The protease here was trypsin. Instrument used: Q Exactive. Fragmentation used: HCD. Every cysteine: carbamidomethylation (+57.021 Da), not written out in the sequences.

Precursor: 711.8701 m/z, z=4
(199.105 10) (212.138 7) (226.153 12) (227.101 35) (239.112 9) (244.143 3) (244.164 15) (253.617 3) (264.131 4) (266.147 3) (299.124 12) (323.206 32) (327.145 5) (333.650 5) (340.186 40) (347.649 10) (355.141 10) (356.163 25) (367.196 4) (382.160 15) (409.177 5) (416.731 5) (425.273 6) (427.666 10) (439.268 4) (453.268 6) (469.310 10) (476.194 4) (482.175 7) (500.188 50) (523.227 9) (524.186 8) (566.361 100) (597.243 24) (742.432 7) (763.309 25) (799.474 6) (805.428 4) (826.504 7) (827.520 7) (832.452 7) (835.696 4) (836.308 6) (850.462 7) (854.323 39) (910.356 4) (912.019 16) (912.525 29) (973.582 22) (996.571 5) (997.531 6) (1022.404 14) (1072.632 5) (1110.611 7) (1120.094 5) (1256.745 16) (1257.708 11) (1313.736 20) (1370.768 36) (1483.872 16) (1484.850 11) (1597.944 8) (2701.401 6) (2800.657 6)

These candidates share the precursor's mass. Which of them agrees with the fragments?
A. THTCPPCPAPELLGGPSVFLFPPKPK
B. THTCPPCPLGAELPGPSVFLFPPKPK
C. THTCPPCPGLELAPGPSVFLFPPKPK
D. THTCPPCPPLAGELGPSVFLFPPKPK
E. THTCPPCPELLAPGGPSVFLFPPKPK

Pick A, THTCPPCPAPELLGGPSVFLFPPKPK. A count of matched b and y ions gives 20 for A, 15 for B, 15 for C, 15 for D and 16 for E.

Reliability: 0.98
Ions assigned: 244.164 (y2 +PK), 469.310 (y4 +PK), 566.361 (y5 +P), 826.504 (y7 +LF), 973.582 (y8 +F), 1256.745 (y11 +PSV), 1313.736 (y12 +G), 1370.768 (y13 +G), 1483.872 (y14 +L), 742.432 (y14^2+), 912.019 (y17^2+ +PEL), 239.112 (b2 +TH), 500.188 (b4 +TC), 597.243 (b5 +P), 299.124 (b5^2+), 347.649 (b6^2+ +P), 854.323 (b7 +C), 427.666 (b7^2+), 476.194 (b8^2+ +P), 1022.404 (b9 +A), 226.153 (y2-H2O), 482.175 (b4-H2O), 836.308 (b7-H2O), 199.105 (int. PE-CO), 227.101 (int. PE), 266.147 (int. PAP), 323.206 (int. PPK), 340.186 (int. PEL), 355.141 (int. CPP), 453.268 (int. PELL), 523.227 (int. PPCPA), 912.525 (y17^2+ isotope)